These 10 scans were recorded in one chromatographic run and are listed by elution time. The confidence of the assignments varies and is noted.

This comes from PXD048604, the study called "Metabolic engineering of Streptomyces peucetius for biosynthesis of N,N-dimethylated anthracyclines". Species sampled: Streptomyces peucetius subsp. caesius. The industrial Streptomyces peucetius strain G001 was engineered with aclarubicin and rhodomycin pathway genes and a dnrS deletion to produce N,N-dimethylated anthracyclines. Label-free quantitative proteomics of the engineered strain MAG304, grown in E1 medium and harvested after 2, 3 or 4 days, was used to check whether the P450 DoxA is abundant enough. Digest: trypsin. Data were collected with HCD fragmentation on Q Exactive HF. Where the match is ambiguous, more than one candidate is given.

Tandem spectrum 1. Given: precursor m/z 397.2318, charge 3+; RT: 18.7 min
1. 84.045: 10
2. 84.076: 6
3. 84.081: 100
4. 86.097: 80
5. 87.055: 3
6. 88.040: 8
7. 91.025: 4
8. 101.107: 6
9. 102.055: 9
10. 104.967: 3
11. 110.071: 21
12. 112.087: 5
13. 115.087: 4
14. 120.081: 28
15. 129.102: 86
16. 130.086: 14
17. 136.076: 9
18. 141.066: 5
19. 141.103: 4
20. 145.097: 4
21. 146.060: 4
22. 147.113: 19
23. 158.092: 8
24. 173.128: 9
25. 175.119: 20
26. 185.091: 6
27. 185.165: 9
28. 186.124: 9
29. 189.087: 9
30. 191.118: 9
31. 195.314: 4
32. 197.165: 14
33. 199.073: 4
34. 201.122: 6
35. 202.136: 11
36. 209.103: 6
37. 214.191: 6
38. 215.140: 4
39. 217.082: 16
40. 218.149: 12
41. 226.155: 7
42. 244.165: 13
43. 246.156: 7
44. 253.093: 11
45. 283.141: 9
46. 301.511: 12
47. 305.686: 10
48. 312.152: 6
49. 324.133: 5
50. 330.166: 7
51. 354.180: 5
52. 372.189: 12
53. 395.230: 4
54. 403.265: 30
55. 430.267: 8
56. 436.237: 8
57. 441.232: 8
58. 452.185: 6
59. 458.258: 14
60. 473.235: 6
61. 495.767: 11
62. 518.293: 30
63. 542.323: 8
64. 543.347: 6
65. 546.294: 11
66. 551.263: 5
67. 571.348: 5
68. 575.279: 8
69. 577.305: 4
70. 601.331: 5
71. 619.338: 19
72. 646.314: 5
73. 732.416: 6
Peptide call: KISELTN[Deamidated]GKAK - very high, 99%
Formula: C51H92N14O18; Monoisotopic mass: 1188.6714 Da; Precursor mass error: +1.8 ppm; Bond coverage: 6 of 10; Precursor neutral mass: 1188.674 Da; Order not fixed by the main ion series: K1-E4, G8-K9
Fragment matches: 147.113 = y1; 218.149 = y2; 403.265 = y4; 202.136 = y4^2; 518.293 = y5; 619.338 = y6; 732.416 = y7; 458.258 = b4; 571.348 = b5; 129.102 = y1-H2O; 130.086 = y1-NH3; 201.122 = y2-NH3; 601.331 = y6-H2O; 441.232 = b4-NH3; 101.107 = a1; 214.191 = a2; 430.267 = a4; 543.347 = a5; 312.152 = internal ISE-H2O; 330.166 = internal ISE; 372.189 = internal N[Deamidated]GKA; 84.045 = imm. E-H2O; 84.081 = imm. K-NH3; 86.097 = imm. L/I; 102.055 = imm. E

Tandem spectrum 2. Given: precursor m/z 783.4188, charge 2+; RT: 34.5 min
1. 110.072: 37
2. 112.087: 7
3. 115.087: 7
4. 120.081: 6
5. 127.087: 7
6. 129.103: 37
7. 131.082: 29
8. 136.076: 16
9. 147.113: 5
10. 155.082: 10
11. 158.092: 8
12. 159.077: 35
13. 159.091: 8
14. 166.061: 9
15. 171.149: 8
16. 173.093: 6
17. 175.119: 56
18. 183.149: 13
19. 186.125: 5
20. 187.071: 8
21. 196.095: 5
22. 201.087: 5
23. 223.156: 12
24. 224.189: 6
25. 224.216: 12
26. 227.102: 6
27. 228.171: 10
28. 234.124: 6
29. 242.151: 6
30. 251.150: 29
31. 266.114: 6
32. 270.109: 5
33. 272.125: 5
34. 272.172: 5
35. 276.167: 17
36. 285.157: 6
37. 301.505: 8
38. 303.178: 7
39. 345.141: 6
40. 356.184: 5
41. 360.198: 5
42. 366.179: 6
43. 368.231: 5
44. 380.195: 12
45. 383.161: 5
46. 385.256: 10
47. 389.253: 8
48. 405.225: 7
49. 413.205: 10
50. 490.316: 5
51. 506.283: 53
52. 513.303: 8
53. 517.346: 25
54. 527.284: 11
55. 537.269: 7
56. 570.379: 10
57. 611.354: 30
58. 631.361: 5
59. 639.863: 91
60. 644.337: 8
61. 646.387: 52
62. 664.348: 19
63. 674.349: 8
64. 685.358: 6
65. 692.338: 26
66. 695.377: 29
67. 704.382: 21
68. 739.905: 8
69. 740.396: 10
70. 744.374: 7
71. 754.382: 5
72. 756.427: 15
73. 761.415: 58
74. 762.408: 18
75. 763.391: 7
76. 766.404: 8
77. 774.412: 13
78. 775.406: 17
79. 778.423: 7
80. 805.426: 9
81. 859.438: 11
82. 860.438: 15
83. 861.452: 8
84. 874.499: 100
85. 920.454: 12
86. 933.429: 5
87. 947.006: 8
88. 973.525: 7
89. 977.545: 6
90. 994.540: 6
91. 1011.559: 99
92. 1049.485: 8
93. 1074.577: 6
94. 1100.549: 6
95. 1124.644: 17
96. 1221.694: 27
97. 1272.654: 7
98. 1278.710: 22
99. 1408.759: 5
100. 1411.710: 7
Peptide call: SAEGPLHLDEKLTR - very high, 99%
Formula: C67H112N20O23; Monoisotopic mass: 1564.8209 Da; Precursor mass error: +1.4 ppm; Bond coverage: 13 of 13; Precursor neutral mass: 1564.823 Da; Order not fixed by the main ion series: none
Fragment matches: 175.119 = y1; 276.167 = y2; 389.253 = y3; 517.346 = y4; 646.387 = y5; 761.415 = y6; 874.499 = y7; 1011.559 = y8; 506.283 = y8^2; 1124.644 = y9; 1221.694 = y10; 611.354 = y10^2; 1278.710 = y11; 639.863 = y11^2; 704.382 = y12^2; 739.905 = y13^2; 159.077 = b2; 345.141 = b4; 692.338 = b7; 805.426 = b8; 920.454 = b9; 1049.485 = b10; 158.092 = y1-NH3; 994.540 = y8-NH3; 695.377 = y12-H2O^2; 270.109 = b3-H2O; 537.269 = b6-H2O; 1272.654 = b12-H2O; 131.082 = a2; 774.412 = precursor-H2O^2; 127.087 = internal GP-CO; 155.082 = internal GP; 173.093 = internal AE-CO; 187.071 = internal EG; 201.087 = internal AE; 223.156 = internal LH-CO; 251.150 = internal LH; 366.179 = internal HLD; 405.225 = internal GPLH; 110.072 = imm. H; 112.087 = imm. R-NH3

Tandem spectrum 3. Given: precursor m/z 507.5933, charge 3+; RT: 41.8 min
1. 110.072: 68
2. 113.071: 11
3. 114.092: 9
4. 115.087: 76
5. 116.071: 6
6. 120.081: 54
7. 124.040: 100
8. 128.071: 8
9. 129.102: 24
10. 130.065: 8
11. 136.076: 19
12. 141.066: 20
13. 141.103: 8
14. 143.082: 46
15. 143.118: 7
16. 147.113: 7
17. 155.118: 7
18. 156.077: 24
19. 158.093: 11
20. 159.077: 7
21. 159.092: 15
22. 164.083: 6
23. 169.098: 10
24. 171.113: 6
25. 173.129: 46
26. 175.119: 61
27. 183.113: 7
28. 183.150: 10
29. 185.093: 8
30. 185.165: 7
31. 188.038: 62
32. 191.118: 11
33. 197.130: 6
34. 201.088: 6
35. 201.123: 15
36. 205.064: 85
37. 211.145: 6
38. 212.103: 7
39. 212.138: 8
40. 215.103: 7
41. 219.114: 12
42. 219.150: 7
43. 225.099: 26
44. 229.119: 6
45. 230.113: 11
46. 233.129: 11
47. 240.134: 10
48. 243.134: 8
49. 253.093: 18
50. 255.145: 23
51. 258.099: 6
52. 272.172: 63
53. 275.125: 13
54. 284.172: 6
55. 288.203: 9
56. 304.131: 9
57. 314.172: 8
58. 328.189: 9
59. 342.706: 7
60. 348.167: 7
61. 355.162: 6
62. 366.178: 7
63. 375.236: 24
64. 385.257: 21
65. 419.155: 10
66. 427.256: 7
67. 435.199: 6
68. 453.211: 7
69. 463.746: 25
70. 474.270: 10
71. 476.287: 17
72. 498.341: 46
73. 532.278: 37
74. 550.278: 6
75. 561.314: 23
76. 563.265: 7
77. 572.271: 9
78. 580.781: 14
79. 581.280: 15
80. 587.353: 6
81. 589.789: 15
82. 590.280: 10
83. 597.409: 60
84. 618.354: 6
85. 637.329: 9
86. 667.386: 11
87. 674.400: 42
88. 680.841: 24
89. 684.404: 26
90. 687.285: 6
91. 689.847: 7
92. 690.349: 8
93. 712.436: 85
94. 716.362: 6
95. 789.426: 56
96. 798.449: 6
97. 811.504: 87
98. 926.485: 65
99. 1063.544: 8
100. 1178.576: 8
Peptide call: AASLN[Deamidated]HHDLWSLR - very high, 99%
Formula: C67H101N21O20; Monoisotopic mass: 1519.7532 Da; Precursor mass error: +3.2 ppm; Bond coverage: 11 of 12; Precursor neutral mass: 1519.758 Da; Order not fixed by the main ion series: none
Fragment matches: 175.119 = y1; 288.203 = y2; 375.236 = y3; 561.314 = y4; 674.400 = y5; 789.426 = y6; 926.485 = y7; 463.746 = y7^2; 1063.544 = y8; 532.278 = y8^2; 1178.576 = y9; 589.789 = y9^2; 689.847 = y11^2; 143.082 = b2; 230.113 = b3; 158.093 = y1-NH3; 580.781 = y9-H2O^2; 581.280 = y9-NH3^2; 637.329 = y10-H2O^2; 680.841 = y11-H2O^2; 716.362 = y12-H2O^2; 212.103 = b3-H2O; 115.087 = a2; 366.178 = internal LN[Deamidated]H; 453.211 = internal SLN[Deamidated]H; 110.072 = imm. H; 159.092 = imm. W; 690.349 = y11^2+i

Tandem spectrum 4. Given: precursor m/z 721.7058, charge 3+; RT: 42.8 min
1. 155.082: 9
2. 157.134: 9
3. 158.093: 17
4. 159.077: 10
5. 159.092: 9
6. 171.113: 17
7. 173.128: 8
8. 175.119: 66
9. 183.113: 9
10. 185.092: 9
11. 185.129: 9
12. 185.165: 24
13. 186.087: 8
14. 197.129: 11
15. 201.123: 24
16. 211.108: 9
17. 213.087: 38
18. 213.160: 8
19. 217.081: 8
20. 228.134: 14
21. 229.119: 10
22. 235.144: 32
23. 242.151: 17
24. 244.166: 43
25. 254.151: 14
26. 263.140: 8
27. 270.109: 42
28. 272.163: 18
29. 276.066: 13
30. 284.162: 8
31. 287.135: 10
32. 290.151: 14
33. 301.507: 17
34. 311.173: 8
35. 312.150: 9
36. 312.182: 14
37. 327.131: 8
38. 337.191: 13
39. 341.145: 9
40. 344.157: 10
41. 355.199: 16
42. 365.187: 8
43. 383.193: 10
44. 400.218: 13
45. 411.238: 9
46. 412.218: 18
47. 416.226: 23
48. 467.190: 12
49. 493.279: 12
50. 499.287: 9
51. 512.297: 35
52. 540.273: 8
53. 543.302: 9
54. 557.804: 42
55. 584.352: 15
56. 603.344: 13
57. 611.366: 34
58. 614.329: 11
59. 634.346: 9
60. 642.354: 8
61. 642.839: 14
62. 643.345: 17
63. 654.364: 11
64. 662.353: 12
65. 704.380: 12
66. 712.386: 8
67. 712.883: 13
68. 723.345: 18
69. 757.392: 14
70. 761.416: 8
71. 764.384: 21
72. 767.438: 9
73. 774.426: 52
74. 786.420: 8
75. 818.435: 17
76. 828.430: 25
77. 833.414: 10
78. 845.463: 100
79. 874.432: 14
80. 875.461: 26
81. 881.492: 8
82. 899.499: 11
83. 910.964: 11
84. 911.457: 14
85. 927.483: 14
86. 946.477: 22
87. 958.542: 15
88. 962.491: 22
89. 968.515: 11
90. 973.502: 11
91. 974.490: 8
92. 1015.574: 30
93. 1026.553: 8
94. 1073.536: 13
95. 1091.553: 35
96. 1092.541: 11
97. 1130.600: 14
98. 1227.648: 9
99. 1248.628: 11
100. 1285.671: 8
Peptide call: [Carbamidomethyl]-TIAGVHPIDEGAIEWEGRR - low, 40%
Precursor neutral mass: 2162.096 Da
Fragment matches: 175.119 = y1; 1073.536 = y9; 764.384 = y13^2; 910.964 = y16^2; 946.477 = y17^2; 159.077 = b1; 272.163 = b2; 400.218 = b4; 499.287 = b5; 158.093 = y1-NH3; 927.483 = y7-H2O; 254.151 = b2-H2O; 244.166 = a2; 159.092 = imm. W

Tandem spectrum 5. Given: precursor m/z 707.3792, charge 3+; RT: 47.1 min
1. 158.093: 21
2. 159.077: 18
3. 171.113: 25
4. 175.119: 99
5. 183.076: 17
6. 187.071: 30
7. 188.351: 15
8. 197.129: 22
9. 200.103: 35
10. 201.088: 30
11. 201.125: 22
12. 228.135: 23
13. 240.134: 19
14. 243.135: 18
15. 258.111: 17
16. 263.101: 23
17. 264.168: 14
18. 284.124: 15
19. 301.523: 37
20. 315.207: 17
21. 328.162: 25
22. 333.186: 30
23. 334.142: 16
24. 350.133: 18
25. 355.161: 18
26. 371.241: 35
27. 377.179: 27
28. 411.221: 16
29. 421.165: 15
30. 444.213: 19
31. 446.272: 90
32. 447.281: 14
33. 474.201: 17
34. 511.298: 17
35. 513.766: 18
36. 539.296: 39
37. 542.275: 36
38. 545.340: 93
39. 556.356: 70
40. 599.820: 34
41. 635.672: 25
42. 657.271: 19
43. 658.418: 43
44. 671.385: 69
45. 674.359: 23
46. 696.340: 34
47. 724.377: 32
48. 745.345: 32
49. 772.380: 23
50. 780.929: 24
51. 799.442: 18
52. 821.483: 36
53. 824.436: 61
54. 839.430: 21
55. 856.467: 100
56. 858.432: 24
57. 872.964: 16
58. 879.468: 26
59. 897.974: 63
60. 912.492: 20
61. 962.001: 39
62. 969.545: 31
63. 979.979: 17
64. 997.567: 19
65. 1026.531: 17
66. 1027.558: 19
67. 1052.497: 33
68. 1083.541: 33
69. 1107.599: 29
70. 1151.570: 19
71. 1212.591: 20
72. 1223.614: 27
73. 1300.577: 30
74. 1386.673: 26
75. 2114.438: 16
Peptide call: KYADAFQLDVLGQN[Deamidated]GKPVR - very high, 99%
Formula: C95H150N26O29; Monoisotopic mass: 2119.1062 Da; Precursor mass error: +4.5 ppm; Bond coverage: 10 of 18; Precursor neutral mass: 2119.116 Da; Order not fixed by the main ion series: K1-A3, D4-F6, Q7-D9, G15-K16, P17-V18
Fragment matches: 175.119 = y1; 371.241 = y3; 556.356 = y5; 671.385 = y6; 799.442 = y7; 856.467 = y8; 969.545 = y9; 879.468 = y16^2; 696.340 = b6; 1052.497 = b9; 1151.570 = b10; 158.093 = y1-NH3; 839.430 = y8-NH3; 264.168 = a2; 334.142 = internal DAF; 350.133 = internal YAD

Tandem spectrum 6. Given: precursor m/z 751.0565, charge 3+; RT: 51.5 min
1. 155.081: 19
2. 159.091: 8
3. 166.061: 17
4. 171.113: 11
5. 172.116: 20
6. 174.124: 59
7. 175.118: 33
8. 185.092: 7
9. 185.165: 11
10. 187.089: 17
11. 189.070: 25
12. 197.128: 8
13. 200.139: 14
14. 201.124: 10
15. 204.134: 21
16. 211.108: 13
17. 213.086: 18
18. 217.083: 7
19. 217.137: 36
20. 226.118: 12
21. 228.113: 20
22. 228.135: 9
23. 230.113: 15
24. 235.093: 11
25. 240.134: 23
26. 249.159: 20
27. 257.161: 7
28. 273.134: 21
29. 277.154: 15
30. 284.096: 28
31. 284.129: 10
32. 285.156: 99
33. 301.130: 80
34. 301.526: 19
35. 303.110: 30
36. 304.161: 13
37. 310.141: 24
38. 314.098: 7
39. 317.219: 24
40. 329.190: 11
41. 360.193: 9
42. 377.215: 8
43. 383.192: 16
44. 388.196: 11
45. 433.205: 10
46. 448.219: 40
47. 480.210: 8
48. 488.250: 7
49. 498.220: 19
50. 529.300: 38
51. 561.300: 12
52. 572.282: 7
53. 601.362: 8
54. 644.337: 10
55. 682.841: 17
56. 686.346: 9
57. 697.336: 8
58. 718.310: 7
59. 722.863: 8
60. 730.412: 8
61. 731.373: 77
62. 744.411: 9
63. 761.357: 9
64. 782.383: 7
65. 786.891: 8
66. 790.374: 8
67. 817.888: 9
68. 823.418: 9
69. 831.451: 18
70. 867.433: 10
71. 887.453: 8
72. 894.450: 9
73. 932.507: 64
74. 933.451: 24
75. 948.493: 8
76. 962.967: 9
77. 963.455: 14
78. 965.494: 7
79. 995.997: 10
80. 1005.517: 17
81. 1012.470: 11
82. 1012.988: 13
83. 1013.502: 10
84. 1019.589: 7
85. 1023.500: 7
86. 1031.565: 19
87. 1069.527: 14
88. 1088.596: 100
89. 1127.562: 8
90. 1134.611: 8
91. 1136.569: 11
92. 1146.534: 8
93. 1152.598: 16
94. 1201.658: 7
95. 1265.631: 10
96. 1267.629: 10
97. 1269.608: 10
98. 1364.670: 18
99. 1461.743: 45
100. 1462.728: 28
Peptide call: [Carbamidomethyl]-VQYLTQPPDFGGFSKPDLGK - moderate, 70%
Precursor neutral mass: 2250.148 Da
Fragment matches: 204.134 = y2; 317.219 = y3; 529.300 = y5; 744.411 = y7; 1005.517 = y10; 1152.598 = y11; 1267.629 = y12; 1364.670 = y13; 682.841 = y13^2; 1461.743 = y14; 731.373 = y14^2; 285.156 = b2; 448.219 = b3; 561.300 = b4; 887.453 = b7; 1134.611 = y11-H2O; 722.863 = y14-NH3^2; 786.891 = y15-NH3^2; 644.337 = b5-H2O; 257.161 = a2; 310.141 = internal PPD; 383.192 = internal PDLG

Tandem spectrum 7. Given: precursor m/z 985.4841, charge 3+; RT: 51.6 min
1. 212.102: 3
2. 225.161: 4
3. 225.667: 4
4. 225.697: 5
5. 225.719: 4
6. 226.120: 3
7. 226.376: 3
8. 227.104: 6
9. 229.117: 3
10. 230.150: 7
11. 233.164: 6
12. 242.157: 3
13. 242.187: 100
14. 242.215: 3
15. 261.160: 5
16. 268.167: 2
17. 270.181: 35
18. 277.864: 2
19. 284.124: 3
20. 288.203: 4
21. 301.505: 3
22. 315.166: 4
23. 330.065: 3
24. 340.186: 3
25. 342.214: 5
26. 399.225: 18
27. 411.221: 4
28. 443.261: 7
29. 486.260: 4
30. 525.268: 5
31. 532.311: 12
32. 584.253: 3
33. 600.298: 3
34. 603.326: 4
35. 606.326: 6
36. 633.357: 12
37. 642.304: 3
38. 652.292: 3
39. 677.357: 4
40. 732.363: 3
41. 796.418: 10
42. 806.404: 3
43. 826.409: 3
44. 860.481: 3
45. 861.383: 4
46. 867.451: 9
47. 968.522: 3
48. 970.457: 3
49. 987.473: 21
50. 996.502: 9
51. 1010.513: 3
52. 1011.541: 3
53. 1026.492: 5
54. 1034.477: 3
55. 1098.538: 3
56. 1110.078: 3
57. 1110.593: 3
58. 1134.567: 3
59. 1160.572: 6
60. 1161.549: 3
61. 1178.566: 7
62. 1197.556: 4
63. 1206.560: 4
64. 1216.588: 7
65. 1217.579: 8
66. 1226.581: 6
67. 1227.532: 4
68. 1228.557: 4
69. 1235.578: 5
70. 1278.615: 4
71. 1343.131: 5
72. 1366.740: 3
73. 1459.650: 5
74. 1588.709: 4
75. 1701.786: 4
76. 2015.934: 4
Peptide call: [Carbamidomethyl]-IVESGGPELADKLENEGYEAYTKGGVTA - moderate, 75%
Precursor neutral mass: 2953.430 Da
Fragment matches: 532.311 = y6; 633.357 = y7; 796.418 = y8; 867.451 = y9; 996.502 = y10; 1216.588 = y12; 1459.650 = y14; 1588.709 = y15; 1701.786 = y16; 2015.934 = y19; 1206.560 = y23^2; 1278.615 = y25^2; 1343.131 = y26^2; 270.181 = b2; 399.225 = b3; 486.260 = b4; 600.298 = b6; 826.409 = b8; 1010.513 = b10; 1366.740 = b13; 1161.549 = b21^2; 1197.556 = y23-H2O^2; 1226.581 = y24-NH3^2; 525.268 = b5-H2O; 242.187 = a2; 212.102 = internal GGP; 227.104 = internal PE; 229.117 = internal VE; 230.150 = internal TK; 284.124 = internal GPE; 315.166 = internal ADK; 340.186 = internal PEL; 342.214 = internal KGGV; 411.221 = internal PELA

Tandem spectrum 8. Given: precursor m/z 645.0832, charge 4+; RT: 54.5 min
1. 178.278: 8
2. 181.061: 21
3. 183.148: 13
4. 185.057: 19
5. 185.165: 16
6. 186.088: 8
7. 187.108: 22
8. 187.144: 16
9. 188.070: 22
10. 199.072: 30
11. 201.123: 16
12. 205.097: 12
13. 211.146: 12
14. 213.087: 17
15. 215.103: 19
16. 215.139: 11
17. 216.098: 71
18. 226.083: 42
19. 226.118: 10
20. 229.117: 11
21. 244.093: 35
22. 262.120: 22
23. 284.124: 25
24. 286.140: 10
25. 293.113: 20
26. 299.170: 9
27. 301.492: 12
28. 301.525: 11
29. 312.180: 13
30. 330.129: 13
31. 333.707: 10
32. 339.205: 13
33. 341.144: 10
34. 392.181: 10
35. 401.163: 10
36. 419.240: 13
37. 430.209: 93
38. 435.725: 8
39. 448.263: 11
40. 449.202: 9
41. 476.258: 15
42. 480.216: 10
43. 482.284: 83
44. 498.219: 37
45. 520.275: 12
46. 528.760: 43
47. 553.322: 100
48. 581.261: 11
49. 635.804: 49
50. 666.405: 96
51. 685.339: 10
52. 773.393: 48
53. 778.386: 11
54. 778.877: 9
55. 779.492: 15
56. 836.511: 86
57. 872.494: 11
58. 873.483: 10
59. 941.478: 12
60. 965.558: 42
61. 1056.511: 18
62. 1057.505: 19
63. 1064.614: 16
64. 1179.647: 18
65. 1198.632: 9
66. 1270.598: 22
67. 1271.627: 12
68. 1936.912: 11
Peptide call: NEPIQHPAEPADVDVEGILAGIHR - high, 90%
Formula: C112H177N33O37; Monoisotopic mass: 2576.2983 Da; Precursor mass error: +2.1 ppm; Bond coverage: 11 of 23; Precursor neutral mass: 2576.304 Da; Order not fixed by the main ion series: N1-E2, I4-V13, G21-I22, H23-R24
Fragment matches: 312.180 = y2; 482.284 = y4; 553.322 = y5; 666.405 = y6; 333.707 = y6^2; 779.492 = y7; 836.511 = y8; 965.558 = y9; 1064.614 = y10; 1179.647 = y11; 244.093 = b2; 341.144 = b3; 226.083 = b2-H2O; 216.098 = a2; 183.148 = internal PI-CO; 187.108 = internal DV-CO; 201.123 = internal VE-CO; 211.146 = internal PI; 215.103 = internal DV; 229.117 = internal VE; 284.124 = internal PAD; 286.140 = internal ADV; 330.129 = internal DVD; 339.205 = internal PIQ; 498.219 = internal PADVD; 581.261 = internal PAEPAD

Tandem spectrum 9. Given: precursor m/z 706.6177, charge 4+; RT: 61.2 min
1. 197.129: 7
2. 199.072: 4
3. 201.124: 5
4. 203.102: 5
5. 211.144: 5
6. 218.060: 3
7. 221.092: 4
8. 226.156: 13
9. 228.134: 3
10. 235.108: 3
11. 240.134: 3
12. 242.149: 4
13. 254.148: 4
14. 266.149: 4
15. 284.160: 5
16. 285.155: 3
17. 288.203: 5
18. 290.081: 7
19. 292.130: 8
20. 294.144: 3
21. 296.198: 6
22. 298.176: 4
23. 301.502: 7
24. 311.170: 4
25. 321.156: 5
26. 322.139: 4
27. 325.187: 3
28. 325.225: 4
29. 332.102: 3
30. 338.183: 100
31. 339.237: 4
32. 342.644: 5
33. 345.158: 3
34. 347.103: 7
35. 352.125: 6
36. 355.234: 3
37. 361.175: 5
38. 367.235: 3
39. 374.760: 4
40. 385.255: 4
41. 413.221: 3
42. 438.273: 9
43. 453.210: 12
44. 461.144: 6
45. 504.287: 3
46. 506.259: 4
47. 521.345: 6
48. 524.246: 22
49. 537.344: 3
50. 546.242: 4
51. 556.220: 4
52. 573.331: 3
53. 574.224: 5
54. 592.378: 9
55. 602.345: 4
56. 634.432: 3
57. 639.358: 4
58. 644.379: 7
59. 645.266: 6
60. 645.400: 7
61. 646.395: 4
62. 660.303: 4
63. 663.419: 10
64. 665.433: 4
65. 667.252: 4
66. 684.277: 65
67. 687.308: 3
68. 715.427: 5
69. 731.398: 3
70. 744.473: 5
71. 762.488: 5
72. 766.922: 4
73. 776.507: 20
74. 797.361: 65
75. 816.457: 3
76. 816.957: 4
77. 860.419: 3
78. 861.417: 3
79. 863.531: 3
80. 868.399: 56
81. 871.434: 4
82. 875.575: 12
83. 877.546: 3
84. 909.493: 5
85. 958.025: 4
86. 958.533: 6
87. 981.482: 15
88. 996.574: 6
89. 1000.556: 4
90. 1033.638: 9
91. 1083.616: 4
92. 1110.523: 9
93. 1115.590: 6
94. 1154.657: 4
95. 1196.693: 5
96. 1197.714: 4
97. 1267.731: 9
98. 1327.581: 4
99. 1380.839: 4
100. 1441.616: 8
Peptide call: IPKPVVAAVTGYALGGGC[Carbamidomethyl]ELALC[Carbamidomethyl]ADYR as its M+2 isotope - very high, 99%
Formula: C125H201N33O37S2; Monoisotopic mass: 2820.4303 Da; Bond coverage: 18 of 26; Precursor neutral mass: 2822.442 Da (M+2 peak); Order not fixed by the main ion series: I1-P2, P4-V6, T10-G11, G17-C18, Y26-R27
Fragment matches: 338.183 = y2; 453.210 = y3; 524.246 = y4; 684.277 = y5; 342.644 = y5^2; 797.361 = y6; 868.399 = y7; 981.482 = y8; 1110.523 = y9; 1327.581 = y11; 1441.616 = y13; 211.144 = b2; 339.237 = b3; 634.432 = b6; 776.507 = b8; 875.575 = b9; 1033.638 = b11; 1196.693 = b12; 1267.731 = b13; 1380.839 = b14; 321.156 = y2-NH3; 667.252 = y5-NH3; 197.129 = internal PV; 201.124 = internal VT; 218.060 = internal GC[Carbamidomethyl]; 221.092 = internal GY; 226.156 = internal PK; 228.134 = internal LGG; 235.108 = internal YA; 242.149 = internal VAA; 285.155 = internal LGGG; 290.081 = internal C[Carbamidomethyl]E; 292.130 = internal GYA; 296.198 = internal PVV; 322.139 = internal TGY; 325.225 = internal KPV; 332.102 = internal GGGC[Carbamidomethyl]; 345.158 = internal ALC[Carbamidomethyl]; 347.103 = internal GC[Carbamidomethyl]E; 367.235 = internal PVVA; 438.273 = internal PVVAA; 521.345 = internal PKPVV; 592.378 = internal PKPVVA

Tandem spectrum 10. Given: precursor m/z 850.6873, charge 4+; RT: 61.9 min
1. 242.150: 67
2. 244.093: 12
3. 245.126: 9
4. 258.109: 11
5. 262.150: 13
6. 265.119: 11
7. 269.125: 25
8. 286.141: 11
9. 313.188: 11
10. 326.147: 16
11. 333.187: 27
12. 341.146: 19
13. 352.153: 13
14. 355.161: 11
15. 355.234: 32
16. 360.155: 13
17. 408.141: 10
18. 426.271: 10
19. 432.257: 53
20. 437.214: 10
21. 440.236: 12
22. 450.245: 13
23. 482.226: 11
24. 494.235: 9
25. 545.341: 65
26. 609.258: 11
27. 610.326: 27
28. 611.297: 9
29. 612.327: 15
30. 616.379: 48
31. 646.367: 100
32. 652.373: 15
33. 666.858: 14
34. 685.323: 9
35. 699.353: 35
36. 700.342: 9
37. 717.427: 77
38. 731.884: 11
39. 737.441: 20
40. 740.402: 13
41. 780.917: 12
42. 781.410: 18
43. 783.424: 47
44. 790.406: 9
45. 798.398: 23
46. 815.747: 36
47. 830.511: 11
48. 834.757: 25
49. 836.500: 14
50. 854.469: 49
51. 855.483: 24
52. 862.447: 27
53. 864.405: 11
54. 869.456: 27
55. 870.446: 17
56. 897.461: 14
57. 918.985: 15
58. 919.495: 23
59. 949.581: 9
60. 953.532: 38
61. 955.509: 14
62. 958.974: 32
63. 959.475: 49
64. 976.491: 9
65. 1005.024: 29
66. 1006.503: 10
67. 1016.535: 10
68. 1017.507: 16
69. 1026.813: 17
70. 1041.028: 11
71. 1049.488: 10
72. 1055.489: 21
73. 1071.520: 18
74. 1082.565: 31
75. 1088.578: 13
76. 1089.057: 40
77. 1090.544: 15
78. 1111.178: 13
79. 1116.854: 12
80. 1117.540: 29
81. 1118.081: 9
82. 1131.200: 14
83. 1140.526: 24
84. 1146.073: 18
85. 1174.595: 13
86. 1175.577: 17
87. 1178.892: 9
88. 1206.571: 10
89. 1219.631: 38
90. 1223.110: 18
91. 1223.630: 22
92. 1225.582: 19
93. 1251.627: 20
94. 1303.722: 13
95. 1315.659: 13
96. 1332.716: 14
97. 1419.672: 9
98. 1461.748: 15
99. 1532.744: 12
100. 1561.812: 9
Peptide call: IQLAGEGEVGPGGGPAGDLYVEIHEVAHPVFQR as its M+1 isotope - very high, 99%
Formula: C152H232N42O47; Monoisotopic mass: 3397.7055 Da; Bond coverage: 24 of 32; Precursor neutral mass: 3398.720 Da (M+1 peak); Order not fixed by the main ion series: I1-Q2, G5-E6, G7-E8, P15-A16, P29-V30, F31-R33
Fragment matches: 450.245 = y3; 646.367 = y5; 783.424 = y6; 854.469 = y7; 953.532 = y8; 1082.565 = y9; 1219.631 = y10; 610.326 = y10^2; 1332.716 = y11; 666.858 = y11^2; 1461.748 = y12; 780.917 = y13^2; 862.447 = y14^2; 918.985 = y15^2; 976.491 = y16^2; 1005.024 = y17^2; 1089.057 = y19^2; 1146.073 = y21^2; 1174.595 = y22^2; 1223.110 = y23^2; 815.747 = y23^3; 1251.627 = y24^2; 834.757 = y24^3; 242.150 = b2; 355.234 = b3; 426.271 = b4; 612.327 = b6; 798.398 = b8; 897.461 = b9; 1090.544 = b12-H2O; 244.093 = internal GEG; 258.109 = internal AGE; 269.125 = internal GPGG; 286.141 = internal GEV; 313.188 = internal QLA; 341.146 = internal PAGD; 437.214 = internal HEVA